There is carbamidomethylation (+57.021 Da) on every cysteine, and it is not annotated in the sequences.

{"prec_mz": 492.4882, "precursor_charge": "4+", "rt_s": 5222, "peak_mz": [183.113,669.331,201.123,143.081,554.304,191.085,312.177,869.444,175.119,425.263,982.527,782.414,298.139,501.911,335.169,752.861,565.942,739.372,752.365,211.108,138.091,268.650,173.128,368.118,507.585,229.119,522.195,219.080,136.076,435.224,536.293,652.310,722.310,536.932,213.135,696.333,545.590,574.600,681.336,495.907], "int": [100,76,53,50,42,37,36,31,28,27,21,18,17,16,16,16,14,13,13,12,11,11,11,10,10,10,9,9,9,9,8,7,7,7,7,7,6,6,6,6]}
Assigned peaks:
internal LS-CO	173.128
y1	175.119
internal LS-H2O	183.113
internal SM-CO	191.085
internal LS	201.123
y3++	213.135
internal SM	219.080
internal LD	229.119
y4-H2O++	268.650
y2	312.177
y5++	335.169
internal DDH	368.118
y3	425.263
y7++	435.224
y4-H2O	536.293
y13+++	536.932
y4	554.304
y14+++	565.942
y5-NH3	652.310
y5	669.331
y12++	739.372
y6	782.414
y7	869.444
y8	982.527
Best hit: (+43.01)-EVSMDDHKLSLDELHR
ID confidence: 99%
Molecular formula: C81H131N25O30S | Precursor mass error: +1.1 ppm | Species: Homo sapiens | Precursor neutral mass: 1965.924 Da | Order taken from the database: E1-V2, D5-K8

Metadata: Sample: Homo sapiens. Conditions of this sample: strain: LoVo. Proteolysis: trypsin. Tandem mass spectra were obtained by HCD.